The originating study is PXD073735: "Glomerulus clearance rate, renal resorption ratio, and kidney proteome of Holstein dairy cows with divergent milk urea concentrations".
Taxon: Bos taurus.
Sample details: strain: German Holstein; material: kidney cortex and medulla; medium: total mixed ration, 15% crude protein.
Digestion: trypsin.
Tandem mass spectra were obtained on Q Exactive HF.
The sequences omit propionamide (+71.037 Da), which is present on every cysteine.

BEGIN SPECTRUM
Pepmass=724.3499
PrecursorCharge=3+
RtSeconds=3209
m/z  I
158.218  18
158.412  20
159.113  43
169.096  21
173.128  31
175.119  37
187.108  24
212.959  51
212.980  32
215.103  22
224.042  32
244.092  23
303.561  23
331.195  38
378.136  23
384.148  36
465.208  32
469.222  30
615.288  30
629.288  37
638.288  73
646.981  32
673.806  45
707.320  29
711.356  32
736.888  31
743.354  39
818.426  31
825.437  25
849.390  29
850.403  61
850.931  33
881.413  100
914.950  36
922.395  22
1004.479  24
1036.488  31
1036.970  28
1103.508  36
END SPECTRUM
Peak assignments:
ion	m/z
y1	175.119
y3	469.222
y7	881.413
y12++	743.354
y15++	914.950
y17++	1036.488
b2	215.103
y12-CH4SO++	711.356
a2	187.108
ID: VDQETLTEM[+15.9949]VKPSIDYMR
Conf.: 90%
Modifications: oxidation on M9
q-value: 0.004
Species: Bos taurus
Observed mass: 2170.028 Da